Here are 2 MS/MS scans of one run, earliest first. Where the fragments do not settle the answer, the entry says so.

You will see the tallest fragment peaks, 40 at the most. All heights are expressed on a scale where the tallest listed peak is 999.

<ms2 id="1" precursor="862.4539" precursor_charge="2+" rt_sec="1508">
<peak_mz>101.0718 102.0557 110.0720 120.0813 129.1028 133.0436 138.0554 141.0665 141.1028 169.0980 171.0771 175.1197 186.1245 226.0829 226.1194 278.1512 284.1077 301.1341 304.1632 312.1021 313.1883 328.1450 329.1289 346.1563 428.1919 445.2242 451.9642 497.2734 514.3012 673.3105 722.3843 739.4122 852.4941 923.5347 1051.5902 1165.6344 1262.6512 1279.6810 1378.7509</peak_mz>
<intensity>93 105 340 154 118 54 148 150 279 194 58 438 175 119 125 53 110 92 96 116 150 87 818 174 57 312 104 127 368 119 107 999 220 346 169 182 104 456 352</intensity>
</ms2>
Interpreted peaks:
y1 +R: 175.12
y2 +E: 304.16
y4 +PI: 514.30
y6 +PQ: 739.41
y7 +L: 852.49
y8 +A: 923.53
y9 +Q: 1051.59
y10 +N: 1165.63
y11 +N: 1279.68
y12 +V: 1378.75
b2 +(+57.02)-C(+57.02)K: 346.16
b3 +V: 445.22
b5 +NN: 673.31
y4-NH3: 497.27
y6-NH3: 722.38
y11-NH3: 1262.65
b2-H2O: 328.15
b2-NH3: 329.13
internal-PQ: 226.12
internal-QAL: 313.19
internal-NNQA: 428.19
Imm-Q: 101.07
Imm-E: 102.06
Imm-C(cam): 133.04
Leading candidate: (+57.02)-C(+57.02)KVNNQALPQPIER
P(correct): 0.70
Close rivals: none in contention
Precursor neutral mass: 1722.893 Da

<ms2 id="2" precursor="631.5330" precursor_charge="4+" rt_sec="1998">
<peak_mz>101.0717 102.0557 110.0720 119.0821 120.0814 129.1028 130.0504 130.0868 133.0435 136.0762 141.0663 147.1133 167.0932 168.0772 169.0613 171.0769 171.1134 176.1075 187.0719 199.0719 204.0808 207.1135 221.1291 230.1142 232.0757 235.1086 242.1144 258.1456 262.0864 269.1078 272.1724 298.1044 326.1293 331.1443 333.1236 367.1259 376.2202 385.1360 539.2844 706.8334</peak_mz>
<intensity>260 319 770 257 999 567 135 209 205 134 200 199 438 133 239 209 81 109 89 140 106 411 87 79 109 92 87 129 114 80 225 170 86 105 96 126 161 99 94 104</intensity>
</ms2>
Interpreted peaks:
y1 +K: 147.11
y3 +TQ: 376.22
y4 +Y: 539.28
y11++: 706.83
y1-H2O: 129.10
y1-NH3: 130.09
y2-NH3: 258.15
b2-H2O: 168.08
b2-NH3: 169.06
b3-NH3: 298.10
b4-NH3: 385.14
a1: 101.07
internal-AV: 171.11
internal-GE: 187.07
internal-C(+57.02)A-CO: 204.08
internal-SF-CO: 207.11
internal-TQ: 230.11
internal-C(+57.02)A: 232.08
internal-SF: 235.11
internal-TC(+57.02): 262.09
internal-MH: 269.11
internal-C(+57.02)AV: 331.14
internal-TC(+57.02)A: 333.12
Imm-E: 102.06
Imm-H: 110.07
Imm-F: 120.08
Imm-C(cam): 133.04
Imm-Y: 136.08
Leading candidate: QGESFTC(+57.02)AVMHEAVENH(+57.02)YTQK
P(correct): 0.15
Close rivals: QGESFTC(+57.02)AVMH(+57.02)EAVENHYTQK - 0.15
Localization is not certain.
Precursor neutral mass: 2522.103 Da

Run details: Organism: Equus caballus. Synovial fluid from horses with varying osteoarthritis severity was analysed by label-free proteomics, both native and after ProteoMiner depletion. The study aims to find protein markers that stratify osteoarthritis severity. The sample: material: synovial fluid; extract: native (no depletion). The protein sample was treated with trypsin for digestion. Instrument used: Q Exactive.